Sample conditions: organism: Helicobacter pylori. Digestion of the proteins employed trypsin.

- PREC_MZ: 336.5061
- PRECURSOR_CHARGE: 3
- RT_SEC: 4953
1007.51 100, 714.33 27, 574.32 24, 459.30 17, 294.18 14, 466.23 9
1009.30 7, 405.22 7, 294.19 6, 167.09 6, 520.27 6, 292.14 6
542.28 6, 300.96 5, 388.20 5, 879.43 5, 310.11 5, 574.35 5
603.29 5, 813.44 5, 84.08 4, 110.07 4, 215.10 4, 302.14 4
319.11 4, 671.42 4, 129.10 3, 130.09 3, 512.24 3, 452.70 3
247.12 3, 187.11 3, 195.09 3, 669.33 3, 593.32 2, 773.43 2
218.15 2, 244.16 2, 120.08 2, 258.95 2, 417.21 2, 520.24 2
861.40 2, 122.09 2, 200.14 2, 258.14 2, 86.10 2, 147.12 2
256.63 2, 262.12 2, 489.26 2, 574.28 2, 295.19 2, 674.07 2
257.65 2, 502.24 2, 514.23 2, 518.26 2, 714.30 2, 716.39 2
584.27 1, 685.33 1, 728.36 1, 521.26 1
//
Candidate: (cam)-HPIHGDFK
Confidence in the match: 50%
Runners-up: H(cam)PIHGDFK (40%)
Same sequence; the site is what is uncertain.
Neutral mass: 1006.496 Da
Peak annotations for the leading candidate: 110.07 -> imm. H, 120.08 -> imm. F, 129.10 -> y1-H2O, 147.12 -> y1, 167.09 -> a1, 195.09 -> b1, 292.14 -> b2, 294.18 -> y2, 302.14 -> y5++, 310.11 -> int HGD, 405.22 -> b3, 466.23 -> y4, 542.28 -> b4, 603.29 -> y5, 714.33 -> b6, 716.39 -> y6, 813.44 -> y7, 861.40 -> b7, 1007.51 -> precursor